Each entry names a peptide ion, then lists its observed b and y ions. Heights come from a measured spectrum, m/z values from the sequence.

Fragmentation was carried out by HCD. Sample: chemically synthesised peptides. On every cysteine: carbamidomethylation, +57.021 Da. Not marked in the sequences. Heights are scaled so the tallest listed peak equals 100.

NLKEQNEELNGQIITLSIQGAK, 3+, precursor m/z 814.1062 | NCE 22
228.134,7 = b2
275.171,14 = y3
403.230,7 = y4
516.314,14 = y5
603.346,43 = y6
606.796,14 = b10(2+)
635.307,14 = b11(2+)
699.336,64 = b12(2+)
716.430,29 = y7
755.878,71 = b13(2+)
812.420,21 = b14(2+)
817.478,79 = y8
862.944,14 = b15(2+)
930.562,100 = y9
985.458,14 = b8
1043.646,29 = y10
1098.543,14 = b9
1228.726,7 = y12

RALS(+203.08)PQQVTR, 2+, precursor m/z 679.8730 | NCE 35
175.119,100 = y1
228.146,4 = b2
276.167,8 = y2
341.230,5 = b3
364.706,3 = y6(2+)
375.235,3 = y3
503.294,3 = y4
631.341,9 = b4
728.394,36 = b5
984.511,10 = b7
1018.516,9 = y7
1083.579,4 = b8
1131.600,10 = y8
1184.627,24 = b9
1202.638,45 = y9

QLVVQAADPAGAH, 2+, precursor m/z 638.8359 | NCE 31
156.077,100 = y1
227.114,13 = y2
242.150,44 = b2
284.135,11 = y3
341.218,40 = b3
440.287,7 = b4
452.225,92 = y5
567.252,15 = y6
639.382,67 = b6
709.326,44 = y8
837.385,20 = y9
936.453,37 = y10
1035.522,26 = y11

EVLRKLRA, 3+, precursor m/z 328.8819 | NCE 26
180.124,2 = y3(2+)
246.156,7 = y2
313.703,13 = b5(2+)
322.222,70 = y5(2+)
359.240,22 = y3
370.245,18 = b6(2+)
378.764,100 = y6(2+)
428.298,25 = y7(2+)
448.295,5 = b7(2+)
487.335,14 = y4
626.398,1 = b5

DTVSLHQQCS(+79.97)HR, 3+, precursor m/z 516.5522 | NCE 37
175.119,100 = y1
217.082,72 = b2
312.178,57 = y2
516.695,11 = y7(2+)
616.753,22 = y9(2+)
666.287,7 = y10(2+)

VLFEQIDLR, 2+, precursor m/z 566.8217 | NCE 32
175.119,9 = y1
213.160,36 = b2
288.203,42 = y2
360.228,4 = b3
403.230,11 = y3
460.745,4 = y7(2+)
516.314,13 = y4
617.329,3 = b5
644.373,36 = y5
773.415,42 = y6
920.484,100 = y7
1033.568,11 = y8

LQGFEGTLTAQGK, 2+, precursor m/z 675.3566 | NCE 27
147.113,2 = y1
204.134,11 = y2
242.150,58 = b2
299.171,15 = b3
332.193,8 = y3
403.230,10 = y4
446.240,6 = b4
504.278,13 = y5
575.282,5 = b5
617.362,8 = y6
618.815,12 = y12(2+)
718.409,6 = y7
775.431,33 = y8
904.473,30 = y9
1051.542,11 = y10
1108.563,100 = y11
1146.579,1 = b11
1236.622,1 = y12

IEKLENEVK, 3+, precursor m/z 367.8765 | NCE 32
147.113,99 = y1
243.134,27 = b2
246.181,84 = y2
364.203,1 = b6(2+)
371.229,27 = b3
375.224,13 = y3
430.248,22 = y7(2+)
484.313,2 = b4
489.267,48 = y4
494.769,3 = y8(2+)
613.356,2 = b5
618.309,64 = y5
731.393,100 = y6
859.488,3 = y7

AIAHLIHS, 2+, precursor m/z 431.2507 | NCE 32
106.050,35 = y1
185.128,86 = b2
243.109,100 = y2
256.166,7 = b3
303.672,68 = y5(2+)
339.190,71 = y6(2+)
356.193,48 = y3
378.729,9 = b7(2+)
393.224,38 = b4
395.732,25 = y7(2+)
469.277,45 = y4
506.309,53 = b5
606.336,40 = y5
619.393,30 = b6
677.373,74 = y6